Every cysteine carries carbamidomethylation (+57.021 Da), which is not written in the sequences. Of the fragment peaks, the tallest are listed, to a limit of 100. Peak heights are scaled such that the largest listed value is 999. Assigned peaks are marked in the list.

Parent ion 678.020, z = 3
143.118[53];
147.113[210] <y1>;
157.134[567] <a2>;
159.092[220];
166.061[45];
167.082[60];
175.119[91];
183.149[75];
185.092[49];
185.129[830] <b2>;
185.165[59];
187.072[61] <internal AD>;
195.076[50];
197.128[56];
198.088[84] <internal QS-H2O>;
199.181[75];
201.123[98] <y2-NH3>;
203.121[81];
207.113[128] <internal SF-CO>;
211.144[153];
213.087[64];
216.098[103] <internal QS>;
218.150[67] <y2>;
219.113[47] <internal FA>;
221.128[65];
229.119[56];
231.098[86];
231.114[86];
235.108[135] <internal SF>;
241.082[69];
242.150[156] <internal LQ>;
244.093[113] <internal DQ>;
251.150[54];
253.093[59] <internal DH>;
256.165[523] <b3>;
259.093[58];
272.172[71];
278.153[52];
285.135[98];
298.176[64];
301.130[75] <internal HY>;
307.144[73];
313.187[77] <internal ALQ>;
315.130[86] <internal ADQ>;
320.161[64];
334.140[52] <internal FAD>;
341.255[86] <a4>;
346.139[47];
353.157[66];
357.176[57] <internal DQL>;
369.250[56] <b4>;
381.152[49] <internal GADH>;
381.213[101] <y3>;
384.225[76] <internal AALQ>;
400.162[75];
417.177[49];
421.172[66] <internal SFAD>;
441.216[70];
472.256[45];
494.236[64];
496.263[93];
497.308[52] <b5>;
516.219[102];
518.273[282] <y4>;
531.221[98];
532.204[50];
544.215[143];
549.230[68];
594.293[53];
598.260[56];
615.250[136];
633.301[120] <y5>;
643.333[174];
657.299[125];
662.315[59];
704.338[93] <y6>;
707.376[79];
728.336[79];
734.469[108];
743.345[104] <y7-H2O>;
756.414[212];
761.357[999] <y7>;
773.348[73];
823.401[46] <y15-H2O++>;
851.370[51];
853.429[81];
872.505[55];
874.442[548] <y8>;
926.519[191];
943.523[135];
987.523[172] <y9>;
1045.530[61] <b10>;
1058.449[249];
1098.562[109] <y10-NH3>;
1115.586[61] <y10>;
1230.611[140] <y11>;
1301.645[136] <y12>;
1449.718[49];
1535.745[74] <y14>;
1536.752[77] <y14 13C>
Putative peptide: IAALQSFADQLIGADHYAK
Conf.: 0.99
Alternative assignments: none close
Modified residues: none
Molecular formula: C92H142N24O28
Calculated mass: 2031.0425 Da
Share of listed intensity explained: 59%
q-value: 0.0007
Protein: Spectrin alpha chain, non-erythrocytic 1 (sptan1, A0A8C4ER16)
Location: 1503-1521
Protein's organism: Dicentrarchus labrax
Observed mass: 2031.038 Da

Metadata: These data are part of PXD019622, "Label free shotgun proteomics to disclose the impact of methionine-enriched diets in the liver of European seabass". Sample origin: Dicentrarchus labrax. Digestion was done with trypsin. Source instrument: Q Exactive.